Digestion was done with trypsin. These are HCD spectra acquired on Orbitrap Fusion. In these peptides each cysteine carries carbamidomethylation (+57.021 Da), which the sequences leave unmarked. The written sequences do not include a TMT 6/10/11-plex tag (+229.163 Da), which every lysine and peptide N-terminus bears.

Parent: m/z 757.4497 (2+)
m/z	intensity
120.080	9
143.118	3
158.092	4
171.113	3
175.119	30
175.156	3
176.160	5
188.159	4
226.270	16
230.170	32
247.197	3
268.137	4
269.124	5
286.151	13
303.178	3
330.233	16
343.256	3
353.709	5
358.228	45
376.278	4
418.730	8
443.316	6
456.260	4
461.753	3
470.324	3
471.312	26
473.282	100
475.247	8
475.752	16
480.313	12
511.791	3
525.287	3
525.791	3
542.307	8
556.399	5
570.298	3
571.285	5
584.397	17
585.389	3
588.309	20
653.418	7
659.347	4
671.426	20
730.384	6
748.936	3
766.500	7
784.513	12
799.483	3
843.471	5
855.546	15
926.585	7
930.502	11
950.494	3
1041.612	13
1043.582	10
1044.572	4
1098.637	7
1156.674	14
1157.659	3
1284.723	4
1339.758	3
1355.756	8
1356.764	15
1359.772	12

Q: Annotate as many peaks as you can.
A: 175.119 [y1]; 303.178 [y2]; 473.282 [y4]; 588.309 [y5]; 659.347 [y6]; 730.384 [y7]; 843.471 [y8]; 930.502 [y9]; 1043.582 [y10]; 1156.674 [y11]; 358.228 [b1]; 471.312 [b2]; 584.397 [b3]; 671.426 [b4]; 784.513 [b5]; 855.546 [b6]; 926.585 [b7]; 1041.612 [b8]; 1098.637 [b9]; 158.092 [y1-NH3]; 286.151 [y2-NH3]; 456.260 [y4-NH3]; 571.285 [y5-NH3]; 653.418 [b4-H2O]; 766.500 [b5-H2O]; 330.233 [a1]; 443.316 [a2]; 556.399 [a3]; 748.936 [precursor-NH3++]; 143.118 [GI-CO internal]; 171.113 [GI internal]; 230.170 [tag ion]

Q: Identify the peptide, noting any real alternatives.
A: QLLSLAAN(deam)GIQR
Match confidence: 99%

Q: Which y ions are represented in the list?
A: y1, y2, y4, y5, y6, y7, y8, y9, y10 and y11.

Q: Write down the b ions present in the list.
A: b1, b2, b3, b4, b5, b6, b7, b8 and b9.

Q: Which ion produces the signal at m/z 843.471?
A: At m/z 843.471: y8, corresponding to the last 8 residues (LAANGIQR), charge 1+.